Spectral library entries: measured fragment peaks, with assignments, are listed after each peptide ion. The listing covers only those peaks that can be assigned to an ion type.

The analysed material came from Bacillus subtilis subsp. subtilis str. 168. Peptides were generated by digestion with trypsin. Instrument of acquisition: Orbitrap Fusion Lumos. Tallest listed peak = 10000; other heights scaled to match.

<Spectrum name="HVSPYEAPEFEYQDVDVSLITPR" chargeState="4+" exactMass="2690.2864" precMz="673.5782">
<peakList>
  <pt mz="187.108" intensity="753" annotation="internal VS"/>
  <pt mz="227.103" intensity="1248" annotation="internal PE"/>
  <pt mz="272.172" intensity="1365" annotation="y2"/>
  <pt mz="324.167" intensity="804" annotation="b3"/>
  <pt mz="357.167" intensity="1343" annotation="b6++"/>
  <pt mz="373.219" intensity="4558" annotation="y3"/>
  <pt mz="392.685" intensity="1981" annotation="b7++"/>
  <pt mz="421.220" intensity="637" annotation="b4"/>
  <pt mz="486.304" intensity="8081" annotation="y4"/>
  <pt mz="503.214" intensity="760" annotation="internal PEFE"/>
  <pt mz="579.267" intensity="664" annotation="b10++"/>
  <pt mz="584.283" intensity="1451" annotation="b5"/>
  <pt mz="599.388" intensity="3218" annotation="y5"/>
  <pt mz="643.788" intensity="952" annotation="b11++"/>
  <pt mz="666.278" intensity="667" annotation="internal PEFEY"/>
  <pt mz="686.420" intensity="7886" annotation="y6"/>
  <pt mz="713.325" intensity="4783" annotation="b6"/>
  <pt mz="784.362" intensity="10000" annotation="b7"/>
  <pt mz="785.488" intensity="1405" annotation="y7"/>
  <pt mz="794.337" intensity="660" annotation="internal PEFEYQ"/>
  <pt mz="896.396" intensity="785" annotation="b15++"/>
  <pt mz="900.515" intensity="4148" annotation="y8"/>
  <pt mz="953.910" intensity="638" annotation="b16++"/>
  <pt mz="954.412" intensity="847" annotation="b16++ isotope"/>
  <pt mz="954.473" intensity="2306" annotation="y16++"/>
  <pt mz="1010.457" intensity="1840" annotation="b9"/>
  <pt mz="1114.610" intensity="807" annotation="y10"/>
  <pt mz="1286.568" intensity="1394" annotation="b11"/>
</peakList>
</Spectrum>
Confidence: 0.99